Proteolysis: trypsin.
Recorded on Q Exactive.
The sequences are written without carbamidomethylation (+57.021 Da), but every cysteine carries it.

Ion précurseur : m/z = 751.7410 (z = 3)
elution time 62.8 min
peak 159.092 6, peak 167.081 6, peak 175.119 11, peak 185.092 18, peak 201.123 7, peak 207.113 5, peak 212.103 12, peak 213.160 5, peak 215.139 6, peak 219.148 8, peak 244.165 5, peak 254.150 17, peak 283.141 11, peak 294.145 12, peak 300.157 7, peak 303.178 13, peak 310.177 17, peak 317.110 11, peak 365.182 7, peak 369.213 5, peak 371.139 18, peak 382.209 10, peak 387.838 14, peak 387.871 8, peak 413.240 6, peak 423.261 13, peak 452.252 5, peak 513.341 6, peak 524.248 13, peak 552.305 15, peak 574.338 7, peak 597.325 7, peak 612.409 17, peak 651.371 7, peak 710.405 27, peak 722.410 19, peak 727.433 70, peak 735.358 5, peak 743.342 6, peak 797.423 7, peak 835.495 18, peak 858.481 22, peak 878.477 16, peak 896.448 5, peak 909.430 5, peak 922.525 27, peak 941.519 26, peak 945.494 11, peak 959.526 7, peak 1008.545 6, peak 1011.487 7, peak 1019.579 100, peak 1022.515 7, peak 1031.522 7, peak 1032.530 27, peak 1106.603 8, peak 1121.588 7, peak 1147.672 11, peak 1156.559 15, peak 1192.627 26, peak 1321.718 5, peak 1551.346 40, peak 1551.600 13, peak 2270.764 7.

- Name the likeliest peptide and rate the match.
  {"KGTILVDMTTSSPSLAVELYK": "near certain"}

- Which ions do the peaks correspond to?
  167.081 internal SP-H2O
185.092 internal SP
201.123 internal SL
213.160 internal LV
215.139 internal TI
300.157 internal AVE
310.177 y2
369.213 internal PSLA
413.240 internal LAVE
423.261 y3
513.341 b5
552.305 y4
597.325 y11++
612.409 b6
651.371 y5
710.405 b7-NH3
722.410 y6
727.433 b7
835.495 y7
858.481 b8
922.525 y8
941.519 b9-H2O
959.526 b9
1019.579 y9
1106.603 y10

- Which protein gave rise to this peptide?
  NAD(P)-dependent oxidoreductase (ykwC, A0A0B7GUF0, Treponema phagedenis), residues 91 to 111.

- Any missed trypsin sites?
  It contains 1, located after K1.

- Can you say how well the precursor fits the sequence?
  Calculated m/z 751.7397 implies an error of +1.7 ppm.

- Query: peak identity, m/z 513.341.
  For m/z 513.341, the assignment is b5: the first 5 residues (KGTIL), charge 1+.